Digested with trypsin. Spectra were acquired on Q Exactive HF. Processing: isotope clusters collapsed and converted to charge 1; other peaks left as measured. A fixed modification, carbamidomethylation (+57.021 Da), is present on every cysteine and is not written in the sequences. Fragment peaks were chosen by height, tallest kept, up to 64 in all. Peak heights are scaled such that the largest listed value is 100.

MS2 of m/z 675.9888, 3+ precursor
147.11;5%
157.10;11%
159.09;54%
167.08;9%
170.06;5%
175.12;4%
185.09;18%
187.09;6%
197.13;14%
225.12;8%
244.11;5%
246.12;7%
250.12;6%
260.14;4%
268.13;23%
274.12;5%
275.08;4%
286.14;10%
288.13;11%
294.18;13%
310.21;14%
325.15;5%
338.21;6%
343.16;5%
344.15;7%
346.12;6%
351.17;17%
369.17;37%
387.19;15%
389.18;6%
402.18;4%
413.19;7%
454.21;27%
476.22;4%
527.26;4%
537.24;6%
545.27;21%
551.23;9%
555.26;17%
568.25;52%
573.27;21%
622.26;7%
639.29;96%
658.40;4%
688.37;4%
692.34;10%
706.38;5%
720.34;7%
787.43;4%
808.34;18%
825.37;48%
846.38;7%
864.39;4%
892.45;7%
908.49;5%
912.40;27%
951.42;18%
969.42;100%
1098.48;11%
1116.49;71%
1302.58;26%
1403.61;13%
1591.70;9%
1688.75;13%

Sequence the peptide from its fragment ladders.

The precursor sits at m/z 675.9888 with charge 3+, so the neutral mass is 2024.945 Da.

y ladder (C-terminus first), start = water + proton (19.018):
y1 147.11: +128.09 = K
y2 294.18: +147.07 = F
y3 454.21: +160.03 = C(+57.02)
y4 568.25: +114.04 = N
y5 639.29: +71.04 = A
y6 825.37: +186.08 = W
y7 912.40: +87.03 = S
y8 969.42: +57.02 = G
y9 1116.49: +147.07 = F
y10 1302.58: +186.09 = W
y11 1403.61: +101.03 = T
y13 1591.70: +188.09 = possibly S + T
y14 1688.75: +97.05 = P
What is left from the last y ion to MH+: 337.20 = an open gap

b ladder from the N-terminus, baseline proton = 1.007:
b? 225.12: +224.11 = an open gap
b? 338.21: +113.09 = L/I

Together the steps give <gap 224.11>LP<gap 188.09>TWFGSWANCFK, with each open stretch written as its mass. Read L as L or I.

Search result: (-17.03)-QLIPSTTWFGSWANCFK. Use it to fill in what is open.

224.11 = (-17.03)-QL (calculated 224.116)
188.09 = ST (calculated 188.080)
Peptide mass: 2024.945 Da (calculated).

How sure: 99%
Ions assigned:
y1 147.11
internal PS-28 157.10
immonium W 159.09
internal PS-18 167.08
internal PS 185.09
a2 197.13
b2 225.12
internal SW-28 246.12
internal TW-28 260.14
internal PST-18 268.13
internal SW 274.12
internal NC 275.08
internal PST 286.14
internal TW 288.13
y2 294.18
a3 310.21
b3 338.21
internal ANC 346.12
internal PSTT 387.19
internal TTW 389.18
internal GSWA 402.18
y6^2 413.19
y3 454.21
y4-17 551.23
y4 568.25
internal PSTTW 573.27
y5-17 622.26
y5 639.29
b7-18 706.38
internal PSTTWF 720.34
y6-17 808.34
y6 825.37
b8-18 892.45
y7 912.40
y8-18 951.42
y8 969.42
y9-18 1098.48
y9 1116.49
y10 1302.58
y11 1403.61
y13 1591.70
y14 1688.75